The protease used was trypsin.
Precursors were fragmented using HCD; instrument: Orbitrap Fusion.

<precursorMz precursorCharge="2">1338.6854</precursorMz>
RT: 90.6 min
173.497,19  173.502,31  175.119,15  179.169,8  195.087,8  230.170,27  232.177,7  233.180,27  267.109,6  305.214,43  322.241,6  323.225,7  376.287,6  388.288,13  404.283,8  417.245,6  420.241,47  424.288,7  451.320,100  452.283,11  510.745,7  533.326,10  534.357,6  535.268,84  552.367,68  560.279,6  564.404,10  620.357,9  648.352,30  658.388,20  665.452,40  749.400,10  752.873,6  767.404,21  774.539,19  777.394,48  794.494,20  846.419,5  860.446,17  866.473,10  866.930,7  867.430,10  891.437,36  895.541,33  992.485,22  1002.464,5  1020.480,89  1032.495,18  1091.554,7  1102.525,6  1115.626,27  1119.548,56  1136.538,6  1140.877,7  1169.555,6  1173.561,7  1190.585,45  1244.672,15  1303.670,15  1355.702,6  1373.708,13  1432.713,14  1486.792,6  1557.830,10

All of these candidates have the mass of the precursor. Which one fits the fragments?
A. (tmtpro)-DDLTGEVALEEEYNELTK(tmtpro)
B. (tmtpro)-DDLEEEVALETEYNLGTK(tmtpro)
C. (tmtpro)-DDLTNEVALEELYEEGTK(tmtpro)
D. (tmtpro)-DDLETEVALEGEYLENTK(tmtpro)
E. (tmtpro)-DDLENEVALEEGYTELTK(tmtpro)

Answer: E
The matched b and y ions number 8 for A, 6 for B, 8 for C, 6 for D and 20 for E.

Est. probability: 99%
Labelled peaks: [(305.214, "intact tag"), (420.241, "b1"), (451.320, "y1"), (534.357, "y2-H2O"), (535.268, "b2"), (552.367, "y2"), (620.357, "a3"), (648.352, "b3"), (665.452, "y3"), (749.400, "a4"), (777.394, "b4"), (794.494, "y4"), (891.437, "b5"), (895.541, "y5"), (992.485, "a6"), (1002.464, "b6-H2O"), (1020.480, "b6"), (1091.554, "a7"), (1102.525, "b7-NH3"), (1115.626, "y7"), (1119.548, "b7"), (1173.561, "b8-NH3"), (1190.585, "b8"), (1244.672, "y8"), (1303.670, "b9"), (1355.702, "y9-H2O"), (1373.708, "y9"), (1432.713, "b10"), (1486.792, "y10"), (1557.830, "y11")]